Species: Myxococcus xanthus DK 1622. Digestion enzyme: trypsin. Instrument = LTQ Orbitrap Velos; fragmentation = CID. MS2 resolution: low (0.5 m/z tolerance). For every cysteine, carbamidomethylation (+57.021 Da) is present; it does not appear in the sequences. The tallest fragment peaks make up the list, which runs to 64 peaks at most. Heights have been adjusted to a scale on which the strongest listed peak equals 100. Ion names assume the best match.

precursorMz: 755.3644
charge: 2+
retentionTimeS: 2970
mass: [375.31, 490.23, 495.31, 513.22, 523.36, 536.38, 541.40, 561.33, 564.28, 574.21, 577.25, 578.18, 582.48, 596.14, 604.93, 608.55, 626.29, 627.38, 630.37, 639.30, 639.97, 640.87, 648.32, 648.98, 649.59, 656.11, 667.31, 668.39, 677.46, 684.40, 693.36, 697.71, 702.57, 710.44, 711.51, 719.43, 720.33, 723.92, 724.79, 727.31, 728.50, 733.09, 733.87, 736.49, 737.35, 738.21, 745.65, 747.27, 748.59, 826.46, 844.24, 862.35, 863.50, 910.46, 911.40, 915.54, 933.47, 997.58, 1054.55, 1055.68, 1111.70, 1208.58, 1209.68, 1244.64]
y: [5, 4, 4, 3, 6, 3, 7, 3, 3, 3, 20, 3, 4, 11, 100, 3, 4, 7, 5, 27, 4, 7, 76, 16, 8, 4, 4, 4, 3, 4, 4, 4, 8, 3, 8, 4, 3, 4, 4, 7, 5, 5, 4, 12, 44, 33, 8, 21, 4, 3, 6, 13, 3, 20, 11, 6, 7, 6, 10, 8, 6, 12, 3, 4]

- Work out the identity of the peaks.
  375.31 (y3) | 490.23 (y4) | 577.25 (y5) | 648.32 (y6) | 910.46 (y8) | 997.58 (y9) | 1054.55 (y10) | 1208.58 (y12) | 604.93 (y12^2+) | 513.22 (b6) | 862.35 (b9) | 933.47 (b10) | 630.37 (y6-H2O) | 639.30 (y13-H2O^2+) | 495.31 (b6-H2O) | 578.18 (y5 iso1) | 863.50 (b9 iso1) | 911.40 (y8 iso1) | 1055.68 (y10 iso1) | 1209.68 (y12 iso1)

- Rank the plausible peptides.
  VDSPGGSYVASDTVR (secure)

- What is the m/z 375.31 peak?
  Peak at m/z 375.31, assigned y3: the last 3 residues (TVR), charge 1+.

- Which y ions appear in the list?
  y3, y4, y5, y6, y8, y9, y10 and y12.

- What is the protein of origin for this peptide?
  Signal peptide peptidase SppA (BHS09_37460, A0AAE6KW46), residues 344 to 358 (shared; other genes: 1).